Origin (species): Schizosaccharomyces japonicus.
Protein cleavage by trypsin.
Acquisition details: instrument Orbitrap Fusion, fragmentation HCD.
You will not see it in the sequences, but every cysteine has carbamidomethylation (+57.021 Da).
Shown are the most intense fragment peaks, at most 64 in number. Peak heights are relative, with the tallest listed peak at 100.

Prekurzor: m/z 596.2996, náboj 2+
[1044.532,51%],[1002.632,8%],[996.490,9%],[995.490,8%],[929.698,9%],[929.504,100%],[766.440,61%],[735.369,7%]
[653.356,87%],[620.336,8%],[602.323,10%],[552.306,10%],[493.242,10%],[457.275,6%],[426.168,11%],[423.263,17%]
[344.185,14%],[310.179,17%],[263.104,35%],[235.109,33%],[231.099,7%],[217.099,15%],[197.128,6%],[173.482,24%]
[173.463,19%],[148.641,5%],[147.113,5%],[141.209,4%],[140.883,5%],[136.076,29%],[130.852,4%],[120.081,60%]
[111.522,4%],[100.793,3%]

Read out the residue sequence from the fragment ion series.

Precursor m/z 596.2996 at 2+ works out to 1190.585 Da neutral mass.

Start at 19.018 (water plus a proton) and follow the y series from the C-terminus:
y1 147.113: +128.095 = K
y2 310.179: +163.066 = Y
y3 423.263: +113.084 = L/I
y4 552.306: +129.043 = E
y5 653.356: +101.050 = T
y6 766.440: +113.084 = L/I
y7 929.504: +163.064 = Y
y8 1044.532: +115.028 = D
The last y ion falls 147.06 short of MH+, which corresponds to F

b series read N-terminus first; origin at a proton (1.007):
b2 263.104: +262.097 = tentatively D + F, or M + M, order unknown
b3 426.168: +163.064 = Y

The peptide that matches is FDYLTELYK, with a calculated mass of 1190.586 Da. The mass differences alone cannot distinguish L from I.

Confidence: very high, 99%
Labelled peaks: 929.504 (y7), 653.356 (y5), 766.440 (y6), 120.081 (imm. F), 1044.532 (y8), 263.104 (b2), 235.109 (a2), 136.076 (imm. Y), 423.263 (y3), 310.179 (y2), 344.185 (int LTE), 426.168 (b3), 552.306 (y4), 231.099 (int TE), 147.113 (y1)